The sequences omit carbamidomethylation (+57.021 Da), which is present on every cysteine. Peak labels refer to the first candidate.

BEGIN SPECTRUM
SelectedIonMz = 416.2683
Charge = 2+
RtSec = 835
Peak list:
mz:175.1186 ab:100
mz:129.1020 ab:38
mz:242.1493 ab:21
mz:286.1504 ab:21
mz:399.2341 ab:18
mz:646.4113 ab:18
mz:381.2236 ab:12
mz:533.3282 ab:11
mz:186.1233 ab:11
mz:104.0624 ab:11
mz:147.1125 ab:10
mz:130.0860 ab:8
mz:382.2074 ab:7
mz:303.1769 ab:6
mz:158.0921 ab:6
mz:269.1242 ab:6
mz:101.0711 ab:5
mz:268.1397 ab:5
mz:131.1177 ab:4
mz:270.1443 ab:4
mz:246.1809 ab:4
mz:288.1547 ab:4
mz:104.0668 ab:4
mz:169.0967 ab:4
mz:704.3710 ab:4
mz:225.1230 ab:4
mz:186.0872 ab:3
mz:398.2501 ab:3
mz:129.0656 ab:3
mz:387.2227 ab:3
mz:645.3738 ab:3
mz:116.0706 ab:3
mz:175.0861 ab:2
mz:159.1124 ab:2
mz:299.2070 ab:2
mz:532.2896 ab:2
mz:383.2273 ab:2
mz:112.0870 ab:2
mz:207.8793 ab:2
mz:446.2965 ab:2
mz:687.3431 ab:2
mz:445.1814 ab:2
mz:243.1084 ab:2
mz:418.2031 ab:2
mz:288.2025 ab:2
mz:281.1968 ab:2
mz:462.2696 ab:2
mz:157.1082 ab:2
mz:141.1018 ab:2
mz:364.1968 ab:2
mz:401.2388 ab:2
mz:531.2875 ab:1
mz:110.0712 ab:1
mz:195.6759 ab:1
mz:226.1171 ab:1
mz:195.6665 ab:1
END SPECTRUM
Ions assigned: y1 +K = 147.1125; y2 +V = 246.1809; y4 +SL = 446.2965; y5 +S = 533.3282; y6 +I = 646.4113; b2 +GK = 186.1233; b3 +I = 299.2070; y1-H2O = 129.1020; y1-NH3 = 130.0860; b2-NH3 = 169.0967; b3-H2O = 281.1968
Sequence: GKISSLVK
Assignment confidence: 0.98
Modifications: none; Theoretical neutral mass: 830.5226 Da; Backbone bonds with an ion: 5 of 7; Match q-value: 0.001; Source protein: Exocyst complex component 4 (EXOC4, Q96A65)

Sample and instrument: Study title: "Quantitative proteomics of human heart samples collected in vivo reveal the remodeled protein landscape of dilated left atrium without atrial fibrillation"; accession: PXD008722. Organism: Homo sapiens. Conditions of this sample: material: right atrium biopsy; clinical group: mitral valve regurgitation; fraction: 12. Protease used: trypsin. For these measurements the instrument was Q Exactive and fragmentation was done by HCD.